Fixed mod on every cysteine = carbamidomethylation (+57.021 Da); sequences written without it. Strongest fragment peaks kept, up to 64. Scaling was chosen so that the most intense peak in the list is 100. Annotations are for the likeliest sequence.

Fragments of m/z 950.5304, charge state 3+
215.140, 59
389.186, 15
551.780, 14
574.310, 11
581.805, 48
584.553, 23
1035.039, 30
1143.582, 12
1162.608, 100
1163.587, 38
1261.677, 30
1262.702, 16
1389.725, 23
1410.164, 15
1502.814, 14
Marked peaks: 215.140: b2+; 574.310: y4+; 581.805: y9++; 1035.039: y17++; 1162.608: y9+; 1261.677: y10+; 1389.725: y11+; 1502.814: y12+
ID: TIIPLATAPNVQQIQVPGSK(lac)FHYVR
How sure: 0.40
Other candidates: something unlisted (0.60)
Neutral mass: 2848.569 Da

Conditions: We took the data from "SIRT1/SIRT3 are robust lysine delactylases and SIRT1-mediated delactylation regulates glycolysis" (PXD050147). In terms of species, the sample is from Homo sapiens. HepG2 cell lysates were digested in solution with trypsin. Peptides were enriched with pan anti-Kla or pan anti-Kac antibody beads in NETN buffer, eluted with 0.1% TFA, and analysed label-free on a Q Exactive HF. The proteins underwent trypsin digestion. These are HCD spectra acquired on Q Exactive HF.